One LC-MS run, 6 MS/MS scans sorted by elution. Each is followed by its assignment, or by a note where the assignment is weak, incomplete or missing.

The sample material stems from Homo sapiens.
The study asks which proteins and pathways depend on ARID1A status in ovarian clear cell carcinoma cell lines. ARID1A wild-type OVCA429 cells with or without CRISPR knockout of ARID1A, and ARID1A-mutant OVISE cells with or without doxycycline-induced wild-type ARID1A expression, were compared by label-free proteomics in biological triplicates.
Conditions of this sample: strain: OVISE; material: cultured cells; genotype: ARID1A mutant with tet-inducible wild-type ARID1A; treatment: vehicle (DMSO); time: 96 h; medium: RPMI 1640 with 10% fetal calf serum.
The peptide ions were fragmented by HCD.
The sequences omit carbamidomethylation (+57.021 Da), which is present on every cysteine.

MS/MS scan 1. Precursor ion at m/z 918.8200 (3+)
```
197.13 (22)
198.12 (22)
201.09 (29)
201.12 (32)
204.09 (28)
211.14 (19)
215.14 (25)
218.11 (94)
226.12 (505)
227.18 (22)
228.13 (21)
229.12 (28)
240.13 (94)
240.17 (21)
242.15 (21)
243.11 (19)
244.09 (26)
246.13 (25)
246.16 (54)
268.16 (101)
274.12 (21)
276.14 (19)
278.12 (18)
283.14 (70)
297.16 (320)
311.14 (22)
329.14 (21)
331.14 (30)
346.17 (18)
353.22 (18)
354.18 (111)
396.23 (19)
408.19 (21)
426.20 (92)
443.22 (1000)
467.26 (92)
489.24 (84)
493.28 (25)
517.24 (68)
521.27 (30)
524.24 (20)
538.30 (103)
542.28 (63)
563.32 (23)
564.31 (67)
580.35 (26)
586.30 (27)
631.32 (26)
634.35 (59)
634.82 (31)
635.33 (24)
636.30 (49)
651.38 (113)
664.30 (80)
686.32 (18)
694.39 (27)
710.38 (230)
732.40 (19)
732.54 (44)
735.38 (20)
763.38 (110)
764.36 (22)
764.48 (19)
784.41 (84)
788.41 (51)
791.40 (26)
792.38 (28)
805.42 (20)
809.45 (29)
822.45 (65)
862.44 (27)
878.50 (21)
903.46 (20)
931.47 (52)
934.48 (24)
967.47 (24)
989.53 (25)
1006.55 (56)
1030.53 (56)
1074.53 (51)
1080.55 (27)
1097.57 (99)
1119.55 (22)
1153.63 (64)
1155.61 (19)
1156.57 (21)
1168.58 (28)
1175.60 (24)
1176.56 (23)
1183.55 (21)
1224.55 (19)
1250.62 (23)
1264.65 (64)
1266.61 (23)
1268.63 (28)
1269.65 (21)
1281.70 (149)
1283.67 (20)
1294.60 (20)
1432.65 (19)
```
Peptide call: ALPANAILNQFQPAAGGYFVPAVPQAQ selected as M+1 0.90
Modifications: none
Calculated monoisotopic mass: 2752.4337 Da
Cleavages seen: 14 of 26
Taxon: Homo sapiens
What each peak is:
m/z 443.22: y(4)
m/z 226.12: internal QP
m/z 297.16: internal QPA
m/z 710.38: y(7)
m/z 1281.70: b(12)
m/z 651.38: b(7)
m/z 354.18: internal PANA
m/z 538.30: b(6)
m/z 268.16: internal VPA
m/z 240.13: internal PAA
m/z 218.11: y(2)
m/z 426.20: y(4)-NH3
m/z 467.26: b(5)
m/z 283.14: internal PAN
m/z 517.24: internal PAAGGY
m/z 564.31: internal PAVPQA
m/z 1153.63: b(11)
m/z 1264.65: b(12)-NH3
m/z 542.28: y(5)
m/z 634.35: b(7)-NH3
m/z 1006.55: b(10)
m/z 521.27: b(6)-NH3
m/z 201.09: y(2)-NH3
m/z 809.45: y(8)
m/z 493.28: internal PAVPQ
m/z 989.53: b(10)-NH3
m/z 198.12: internal QP-CO
m/z 197.13: internal VP
m/z 227.18: internal IL
m/z 228.13: internal LN
m/z 878.50: b(9)
m/z 329.14: y(3)-NH3
m/z 276.14: internal QF
m/z 211.14: internal LP
m/z 243.11: internal NQ
m/z 396.23: internal LPAN
m/z 353.22: b(4)
m/z 346.17: y(3)
m/z 278.12: internal GGY

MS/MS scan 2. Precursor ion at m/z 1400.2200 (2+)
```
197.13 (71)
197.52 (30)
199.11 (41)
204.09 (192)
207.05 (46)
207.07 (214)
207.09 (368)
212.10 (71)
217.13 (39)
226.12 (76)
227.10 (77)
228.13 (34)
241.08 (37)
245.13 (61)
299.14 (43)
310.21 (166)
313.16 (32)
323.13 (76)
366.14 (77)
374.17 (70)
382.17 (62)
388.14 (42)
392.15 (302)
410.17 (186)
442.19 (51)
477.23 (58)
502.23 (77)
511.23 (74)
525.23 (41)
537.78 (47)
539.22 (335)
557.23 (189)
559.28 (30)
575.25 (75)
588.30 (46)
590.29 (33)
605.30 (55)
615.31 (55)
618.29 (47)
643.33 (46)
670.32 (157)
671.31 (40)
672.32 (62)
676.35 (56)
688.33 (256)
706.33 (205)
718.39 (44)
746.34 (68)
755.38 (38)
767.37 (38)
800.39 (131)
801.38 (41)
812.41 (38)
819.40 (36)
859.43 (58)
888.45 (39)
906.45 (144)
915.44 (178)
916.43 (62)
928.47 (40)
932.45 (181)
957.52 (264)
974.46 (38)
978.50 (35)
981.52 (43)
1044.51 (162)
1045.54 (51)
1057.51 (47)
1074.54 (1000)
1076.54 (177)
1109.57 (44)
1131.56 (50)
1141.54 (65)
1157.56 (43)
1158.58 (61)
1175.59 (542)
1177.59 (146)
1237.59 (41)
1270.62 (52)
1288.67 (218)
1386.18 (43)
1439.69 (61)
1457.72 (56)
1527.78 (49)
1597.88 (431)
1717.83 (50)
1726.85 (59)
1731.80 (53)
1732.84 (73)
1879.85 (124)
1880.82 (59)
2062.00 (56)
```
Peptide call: AHHSVQ[Deamidated]PEITTPVLITPASITQSNEK 0.45; else AHHSVQPEITTPVLITPASITQSNEK selected as M+1 0.45
Taxon: Homo sapiens
What each peak is (top candidate):
m/z 1074.54: y(10)
m/z 1175.59: y(11)
m/z 1597.88: y(15)
m/z 688.33: y(6)-H2O
m/z 1288.67: y(12)
m/z 706.33: y(6)
m/z 310.21: internal PVL
m/z 906.45: y(8)
m/z 477.23: y(4)
m/z 1057.51: y(10)-NH3

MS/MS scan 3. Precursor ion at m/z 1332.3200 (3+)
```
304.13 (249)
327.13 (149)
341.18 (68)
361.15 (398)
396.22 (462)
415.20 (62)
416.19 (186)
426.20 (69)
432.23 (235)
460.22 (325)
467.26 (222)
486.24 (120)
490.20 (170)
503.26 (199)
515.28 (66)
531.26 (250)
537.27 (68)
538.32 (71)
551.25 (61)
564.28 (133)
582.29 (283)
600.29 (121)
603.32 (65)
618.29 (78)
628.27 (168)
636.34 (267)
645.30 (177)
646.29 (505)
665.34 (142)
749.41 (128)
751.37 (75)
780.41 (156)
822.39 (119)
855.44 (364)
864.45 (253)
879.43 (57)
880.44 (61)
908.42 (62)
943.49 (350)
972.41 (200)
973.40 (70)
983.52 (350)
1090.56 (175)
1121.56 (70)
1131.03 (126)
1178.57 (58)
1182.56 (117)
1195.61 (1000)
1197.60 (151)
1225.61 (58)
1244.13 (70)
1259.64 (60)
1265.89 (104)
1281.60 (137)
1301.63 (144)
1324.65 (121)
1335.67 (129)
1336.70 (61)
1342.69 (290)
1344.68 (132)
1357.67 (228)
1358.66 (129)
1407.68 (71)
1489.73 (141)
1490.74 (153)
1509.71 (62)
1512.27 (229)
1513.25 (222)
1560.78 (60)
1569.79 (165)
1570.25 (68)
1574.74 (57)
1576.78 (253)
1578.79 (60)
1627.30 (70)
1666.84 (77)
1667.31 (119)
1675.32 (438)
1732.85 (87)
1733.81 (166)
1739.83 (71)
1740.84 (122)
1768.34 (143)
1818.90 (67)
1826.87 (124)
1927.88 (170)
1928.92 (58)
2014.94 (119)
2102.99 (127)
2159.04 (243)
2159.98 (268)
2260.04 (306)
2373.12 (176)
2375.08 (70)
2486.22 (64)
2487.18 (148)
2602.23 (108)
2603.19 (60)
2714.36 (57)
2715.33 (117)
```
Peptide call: GVGM[Oxidation]VADPDNPLVLDILTGSSTSYSFFPDKPITQYPH 0.99
Modifications: oxidation on M4
Calculated monoisotopic mass: 3993.9346 Da
Cleavages seen: 22 of 36
Taxon: Homo sapiens
What each peak is:
m/z 1195.61: y(10)
m/z 646.29: b(7)
m/z 396.22: b(5)-CH4SO
m/z 1675.32: y(30)^2+
m/z 361.15: b(4)
m/z 855.44: y(7)
m/z 983.52: y(8)
m/z 460.22: b(5)
m/z 2260.04: y(20)
m/z 1342.69: y(11)
m/z 582.29: b(7)-CH4SO
m/z 636.34: internal PDNPLV
m/z 1576.78: y(13)
m/z 531.26: b(6)
m/z 304.13: internal VGM[Oxidation]
m/z 2159.04: y(19)
m/z 1512.27: y(27)^2+
m/z 1357.67: y(24)^2+
m/z 467.26: b(6)-CH4SO
m/z 972.41: b(10)
m/z 503.26: a(6)
m/z 416.19: y(3)
m/z 645.30: y(5)
m/z 2373.12: y(21)
m/z 628.27: b(7)-H2O
m/z 1490.74: y(12) isotope
m/z 327.13: internal PDN
m/z 1768.34: y(32)^2+
m/z 1489.73: y(12)
m/z 1281.60: b(13)
m/z 1826.87: y(15)
m/z 1740.84: y(14) isotope
m/z 1324.65: y(11)-H2O
m/z 2014.94: y(17)
m/z 1667.31: b(32)-NH3^2+
m/z 1182.56: b(12)
m/z 1732.85: y(31)^2+
m/z 618.29: a(7)
m/z 1666.84: b(32)-H2O^2+
m/z 538.32: internal PLVLD
m/z 1739.83: y(14)
m/z 537.27: internal PDNPL
m/z 341.18: internal PDK
m/z 1818.90: b(18)-H2O
m/z 2486.22: y(22)
m/z 1509.71: b(15)
m/z 1560.78: y(28)-NH3^2+
m/z 1178.57: y(10)-NH3
m/z 2714.36: y(24)

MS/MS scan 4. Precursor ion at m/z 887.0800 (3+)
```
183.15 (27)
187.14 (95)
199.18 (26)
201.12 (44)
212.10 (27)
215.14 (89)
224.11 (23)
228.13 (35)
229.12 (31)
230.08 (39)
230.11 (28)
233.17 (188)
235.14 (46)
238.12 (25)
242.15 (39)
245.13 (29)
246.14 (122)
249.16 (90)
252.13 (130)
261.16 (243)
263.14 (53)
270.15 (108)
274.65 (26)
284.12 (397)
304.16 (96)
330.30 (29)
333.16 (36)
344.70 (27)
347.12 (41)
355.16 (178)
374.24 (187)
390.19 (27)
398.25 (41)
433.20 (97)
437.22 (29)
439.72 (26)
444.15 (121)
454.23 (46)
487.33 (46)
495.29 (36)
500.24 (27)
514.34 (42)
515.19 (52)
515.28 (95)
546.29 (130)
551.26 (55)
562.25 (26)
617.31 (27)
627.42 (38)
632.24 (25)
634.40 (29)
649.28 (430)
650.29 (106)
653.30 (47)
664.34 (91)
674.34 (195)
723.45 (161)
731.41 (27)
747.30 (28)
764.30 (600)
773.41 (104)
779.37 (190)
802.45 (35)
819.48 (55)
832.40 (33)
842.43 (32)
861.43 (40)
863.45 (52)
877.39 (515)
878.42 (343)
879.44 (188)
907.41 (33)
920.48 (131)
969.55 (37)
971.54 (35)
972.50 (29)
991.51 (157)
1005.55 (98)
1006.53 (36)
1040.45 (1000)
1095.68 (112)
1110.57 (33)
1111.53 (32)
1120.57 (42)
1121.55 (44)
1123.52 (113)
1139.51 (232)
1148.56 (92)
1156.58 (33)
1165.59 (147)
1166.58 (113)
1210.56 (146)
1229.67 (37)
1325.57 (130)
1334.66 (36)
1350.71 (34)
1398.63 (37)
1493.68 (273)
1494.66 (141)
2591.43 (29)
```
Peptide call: FILLFNAWCPADAVYLDSEEER selected as M+1 0.70; else FILLFN[Deamidated]AWCPADAVYLDSEEER 0.20
Taxon: Homo sapiens
What each peak is (top candidate):
m/z 1040.45: y(8)
m/z 764.30: y(6)
m/z 877.39: y(7)
m/z 649.28: y(5)
m/z 284.12: internal PAD
m/z 1493.68: y(13)
m/z 261.16: b(2)
m/z 1139.51: y(9)
m/z 233.17: a(2)
m/z 374.24: b(3)
m/z 355.16: internal PADA
m/z 1165.59: b(9)
m/z 1210.56: y(10)
m/z 1325.57: y(11)
m/z 444.15: internal CPAD
m/z 1005.55: b(8)
m/z 433.20: y(3)
m/z 304.16: y(2)
m/z 1148.56: b(9)-NH3
m/z 819.48: b(7)
m/z 263.14: internal VY
m/z 235.14: internal VY-CO
m/z 454.23: internal PADAV
m/z 487.33: b(4)
m/z 201.12: internal LD-CO
m/z 347.12: internal WC
m/z 333.16: internal FNA
m/z 802.45: b(7)-NH3
m/z 229.12: internal LD
m/z 634.40: b(5)
m/z 731.41: b(6)-NH3
m/z 562.25: y(4)

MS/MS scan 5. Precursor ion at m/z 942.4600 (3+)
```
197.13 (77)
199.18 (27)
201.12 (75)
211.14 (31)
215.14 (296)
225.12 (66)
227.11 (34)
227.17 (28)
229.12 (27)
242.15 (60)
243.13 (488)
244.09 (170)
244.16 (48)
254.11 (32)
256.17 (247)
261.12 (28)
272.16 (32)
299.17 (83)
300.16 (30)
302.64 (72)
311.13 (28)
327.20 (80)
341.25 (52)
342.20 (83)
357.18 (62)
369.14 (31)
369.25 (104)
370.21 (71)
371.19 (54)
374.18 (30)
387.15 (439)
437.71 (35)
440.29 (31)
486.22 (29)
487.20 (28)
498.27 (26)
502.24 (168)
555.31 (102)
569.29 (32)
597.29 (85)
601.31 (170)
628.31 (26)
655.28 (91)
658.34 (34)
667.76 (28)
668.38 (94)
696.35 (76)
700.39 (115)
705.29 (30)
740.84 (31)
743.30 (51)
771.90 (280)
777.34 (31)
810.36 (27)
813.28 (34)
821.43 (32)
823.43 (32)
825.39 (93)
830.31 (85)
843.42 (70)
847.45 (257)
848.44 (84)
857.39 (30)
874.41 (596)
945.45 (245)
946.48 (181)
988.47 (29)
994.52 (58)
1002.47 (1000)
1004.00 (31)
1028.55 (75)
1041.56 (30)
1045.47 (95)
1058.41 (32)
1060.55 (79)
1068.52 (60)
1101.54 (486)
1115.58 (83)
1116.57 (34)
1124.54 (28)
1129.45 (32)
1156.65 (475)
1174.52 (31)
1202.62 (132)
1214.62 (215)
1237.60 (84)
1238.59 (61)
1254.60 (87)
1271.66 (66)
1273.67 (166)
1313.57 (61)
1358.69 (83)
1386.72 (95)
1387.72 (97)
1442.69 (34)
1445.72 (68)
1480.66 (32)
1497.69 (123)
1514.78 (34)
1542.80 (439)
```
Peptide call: AIALADLNNDGWQDLLVGAPYYFER selected as M+1 0.75; else AIALADLNNDGWQ[Deamidated]DLLVGAPYYFER 0.10; else another sequence or form 0.15
Taxon: Homo sapiens
What each peak is (top candidate):
m/z 1002.47: y(8)
m/z 874.41: y(6)
m/z 1101.54: y(9)
m/z 256.17: b(3)
m/z 945.45: y(7)
m/z 1214.62: y(10)
m/z 1497.69: b(14)
m/z 369.25: b(4)
m/z 555.31: b(6)
m/z 1254.60: b(12)
m/z 1237.60: b(12)-NH3
m/z 357.18: internal QDL
m/z 1068.52: b(11)
m/z 371.19: internal ALAD
m/z 341.25: a(4)
m/z 437.71: y(6)^2+
m/z 1480.66: b(14)-NH3
m/z 777.34: y(5)
m/z 440.29: b(5)
m/z 857.39: y(6)-NH3
m/z 300.16: internal LAD
m/z 487.20: internal DGWQ
Probably mixed in: ELVPSSDPIVFVVGAFAH (2+, m/z 942.50): y(2) 227.11, b(2) 243.13, b(3) 342.20, y(3) 374.18, y(5) 502.24, y(8) 847.45, y(11) 1156.65, y(15) 1542.80

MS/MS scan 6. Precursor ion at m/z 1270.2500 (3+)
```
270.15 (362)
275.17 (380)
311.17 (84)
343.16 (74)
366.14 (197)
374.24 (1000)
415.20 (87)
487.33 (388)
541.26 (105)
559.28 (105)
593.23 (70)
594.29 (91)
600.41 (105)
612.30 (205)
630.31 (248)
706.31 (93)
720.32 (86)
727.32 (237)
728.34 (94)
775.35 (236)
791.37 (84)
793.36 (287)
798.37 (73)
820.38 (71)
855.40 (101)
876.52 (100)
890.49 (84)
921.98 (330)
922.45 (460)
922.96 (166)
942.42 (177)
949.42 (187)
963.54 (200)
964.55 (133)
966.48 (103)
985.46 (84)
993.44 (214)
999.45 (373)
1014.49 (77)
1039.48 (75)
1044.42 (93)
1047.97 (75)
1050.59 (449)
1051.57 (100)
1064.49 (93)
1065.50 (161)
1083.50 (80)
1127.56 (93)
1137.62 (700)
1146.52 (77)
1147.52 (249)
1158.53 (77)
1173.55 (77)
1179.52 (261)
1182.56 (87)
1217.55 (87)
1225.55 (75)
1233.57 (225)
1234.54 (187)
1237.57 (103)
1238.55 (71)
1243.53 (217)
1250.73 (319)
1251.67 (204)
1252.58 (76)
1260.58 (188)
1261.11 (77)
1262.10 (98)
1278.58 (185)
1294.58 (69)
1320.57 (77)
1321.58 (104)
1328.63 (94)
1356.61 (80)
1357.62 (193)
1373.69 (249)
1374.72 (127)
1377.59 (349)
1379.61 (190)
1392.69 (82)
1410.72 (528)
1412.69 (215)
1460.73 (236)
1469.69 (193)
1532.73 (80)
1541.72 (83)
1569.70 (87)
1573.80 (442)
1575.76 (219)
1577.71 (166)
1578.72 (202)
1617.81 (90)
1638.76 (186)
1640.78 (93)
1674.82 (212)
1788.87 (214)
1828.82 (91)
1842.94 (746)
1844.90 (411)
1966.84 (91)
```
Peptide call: SSLAEAAYEAADVADDQEEPATYCLSSSFELIVQK selected as M+1 0.75; else SSLAEAAYEAADVADDQ[Deamidated]EEPATYCLSSSFELIVQK 0.15
Taxon: Homo sapiens
What each peak is (top candidate):
m/z 374.24: y(3)
m/z 1842.94: y(16)
m/z 1137.62: y(10)
m/z 1410.72: y(12)
m/z 1050.59: y(9)
m/z 1573.80: y(13)
m/z 487.33: y(4)
m/z 275.17: y(2)
m/z 270.15: b(3)-H2O
m/z 921.98: y(16)^2+
m/z 793.36: b(8)
m/z 1179.52: b(12)
m/z 630.31: b(7)
m/z 775.35: b(8)-H2O
m/z 993.44: b(10)
m/z 1674.82: y(14)
m/z 612.30: b(7)-H2O
m/z 963.54: y(8)
m/z 1260.58: b(13)-H2O
m/z 1278.58: b(13)
m/z 1065.50: b(11) isotope
m/z 559.28: b(6)
m/z 541.26: b(6)-H2O
m/z 600.41: y(5)
m/z 876.52: y(7)
m/z 1064.49: b(11)
m/z 343.16: internal AEAA
m/z 593.23: internal PATYC